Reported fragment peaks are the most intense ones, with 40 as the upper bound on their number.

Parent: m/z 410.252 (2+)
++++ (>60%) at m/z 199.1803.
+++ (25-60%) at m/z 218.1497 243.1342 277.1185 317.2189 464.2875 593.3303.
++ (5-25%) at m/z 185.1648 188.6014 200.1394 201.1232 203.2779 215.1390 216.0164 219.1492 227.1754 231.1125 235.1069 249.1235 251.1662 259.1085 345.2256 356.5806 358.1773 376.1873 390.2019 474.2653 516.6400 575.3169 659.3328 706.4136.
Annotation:
218.1497 y2
317.2189 y3
464.2875 y4
593.3303 y5
706.4136 y6
227.1754 b2
200.1394 y2-H2O
201.1232 y2-NH3
575.3169 y5-H2O
199.1803 a2
215.1390 LE-CO internal
243.1342 LE internal
249.1235 EF-CO internal
259.1085 EF-H2O internal
277.1185 EF internal
358.1773 EFV-H2O internal
376.1873 EFV internal
390.2019 LEF internal
Peptide call: LLEFVAK
Certainty: 0.99
Other possibilities: none found
Modifications: none
Chemical formula: C40H66N8O10
Theoretical neutral mass: 818.4902 Da
Intensity explained: 81%
Protein: Uncharacterized protein (CT1304, Q8KCV6)
Protein's organism: Chlorobaculum tepidum
Neutral mass: 818.489 Da

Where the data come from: organism=Chlorobaculum tepidum TLS. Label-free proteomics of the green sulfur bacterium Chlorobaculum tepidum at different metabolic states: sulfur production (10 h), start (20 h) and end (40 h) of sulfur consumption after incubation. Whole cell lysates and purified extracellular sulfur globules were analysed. Sample conditions: material: extracellular sulfur globules; time: 20 hours post incubation. The peptides come from proteins digested with trypsin. Fragmentation by HCD.